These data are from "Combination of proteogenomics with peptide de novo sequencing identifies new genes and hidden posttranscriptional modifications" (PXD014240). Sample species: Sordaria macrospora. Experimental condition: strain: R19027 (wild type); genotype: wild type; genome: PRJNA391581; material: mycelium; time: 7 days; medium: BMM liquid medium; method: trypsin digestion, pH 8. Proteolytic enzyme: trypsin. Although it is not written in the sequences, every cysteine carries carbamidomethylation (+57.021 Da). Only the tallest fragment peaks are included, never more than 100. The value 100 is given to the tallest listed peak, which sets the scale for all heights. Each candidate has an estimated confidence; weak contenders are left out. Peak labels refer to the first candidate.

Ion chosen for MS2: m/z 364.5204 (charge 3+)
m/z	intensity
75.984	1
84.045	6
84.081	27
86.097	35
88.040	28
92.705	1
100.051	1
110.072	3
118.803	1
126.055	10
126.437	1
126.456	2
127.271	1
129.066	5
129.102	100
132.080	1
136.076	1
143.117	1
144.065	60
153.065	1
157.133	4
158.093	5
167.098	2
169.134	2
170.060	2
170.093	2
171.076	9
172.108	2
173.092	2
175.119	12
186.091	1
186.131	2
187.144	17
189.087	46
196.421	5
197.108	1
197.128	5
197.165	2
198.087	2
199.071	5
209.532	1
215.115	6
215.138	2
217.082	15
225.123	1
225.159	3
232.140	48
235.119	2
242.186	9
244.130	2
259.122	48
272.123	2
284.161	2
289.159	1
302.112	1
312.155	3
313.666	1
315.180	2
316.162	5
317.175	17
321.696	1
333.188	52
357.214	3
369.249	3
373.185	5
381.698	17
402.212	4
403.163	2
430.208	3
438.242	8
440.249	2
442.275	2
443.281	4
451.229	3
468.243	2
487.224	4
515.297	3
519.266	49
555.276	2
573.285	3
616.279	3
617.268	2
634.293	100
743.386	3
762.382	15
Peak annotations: 634.293: y5 | 333.188: y3 | 519.266: y4 | 232.140: y2 | 189.087: a2 | 86.097: imm(L/I) | 88.040: a1 | 84.081: imm(K-NH3) | 381.698: y6++ | 187.144: int(TL-CO) | 762.382: y6 | 217.082: b2 | 175.119: y1 | 242.186: int(LK) | 438.242: y7++ | 215.115: y2-NH3 | 158.093: y1-NH3 | 316.162: y3-NH3 | 197.128: int(TL-H2O) | 199.071: b2-H2O | 373.185: y6-NH3++ | 357.214: int(LKD) | 616.279: y5-H2O | 312.155: b3-H2O | 573.285: b5 | 430.208: int(KDW) | 555.276: b5-H2O | 215.138: int(TL) | 315.180: y3-H2O | 617.268: y5-NH3 | 167.098: y3++ | 244.130: int(KD) | 440.249: b4-H2O | 403.163: int(DWT) | 302.112: int(DW)
Proposed peptide: DTLKDWTGR
Reliability: 0.99
Monoisotopic mass: 1090.5407 Da; Mass error: -1.2 ppm; Matched intensity: 61%; Bonds covered: 7 of 8; Protein match: Nudix hydrolase domain-containing protein (SMACR_01239, A0A8S8ZHK3); Residues: 277-285; Organism: Sordaria macrospora; Order not shown by the fragments: D1-T2